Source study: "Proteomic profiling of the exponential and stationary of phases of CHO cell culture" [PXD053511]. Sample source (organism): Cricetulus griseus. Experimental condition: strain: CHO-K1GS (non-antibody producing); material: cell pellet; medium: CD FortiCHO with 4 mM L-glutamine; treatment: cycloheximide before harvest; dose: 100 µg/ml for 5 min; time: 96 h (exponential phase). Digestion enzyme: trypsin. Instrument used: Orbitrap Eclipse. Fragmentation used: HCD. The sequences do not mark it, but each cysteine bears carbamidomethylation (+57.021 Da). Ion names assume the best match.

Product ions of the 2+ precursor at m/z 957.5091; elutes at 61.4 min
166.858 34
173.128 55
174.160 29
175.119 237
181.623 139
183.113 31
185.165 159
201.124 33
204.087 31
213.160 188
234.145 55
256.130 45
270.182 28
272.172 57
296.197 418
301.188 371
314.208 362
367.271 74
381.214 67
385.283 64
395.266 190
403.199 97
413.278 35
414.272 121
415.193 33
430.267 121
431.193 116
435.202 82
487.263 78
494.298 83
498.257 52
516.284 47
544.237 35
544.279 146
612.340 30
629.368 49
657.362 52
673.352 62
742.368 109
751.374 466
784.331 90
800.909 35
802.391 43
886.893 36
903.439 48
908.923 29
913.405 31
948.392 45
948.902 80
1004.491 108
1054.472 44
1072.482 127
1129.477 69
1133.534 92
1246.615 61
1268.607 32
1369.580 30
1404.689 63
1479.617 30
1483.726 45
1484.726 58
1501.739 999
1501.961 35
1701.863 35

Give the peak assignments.
173.128: VT-CO internal; 183.113: VT-H2O internal; 185.165: a2; 201.124: VT internal; 213.160: b2; 234.145: y2; 256.130: PGT internal; 296.197: b3-H2O; 314.208: b3; 385.283: a4; 395.266: b4-H2O; 413.278: b4; 430.267: y4; 498.257: PGTLE internal; 673.352: y6; 742.368: y14-H2O^2; 751.374: y14^2; 800.909: y15^2; 802.391: y7; 903.439: y8; 1004.491: y9; 1133.534: y10; 1246.615: y11; 1404.689: y13; 1483.726: y14-H2O; 1484.726: y14-H2O iso1; 1501.739: y14; 1701.863: y16

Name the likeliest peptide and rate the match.
LVTVPGTLETTENEPVSK - 99%

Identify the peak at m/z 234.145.
The ion at m/z 234.145 is y2, corresponding to the last 2 residues (SK), charge 1+.

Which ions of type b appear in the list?
b2, b3 and b4.

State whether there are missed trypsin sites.
Missed cleavages: none.

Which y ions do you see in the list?
y2, y4, y6, y7, y8, y9, y10, y11, y13, y14, y15 and y16.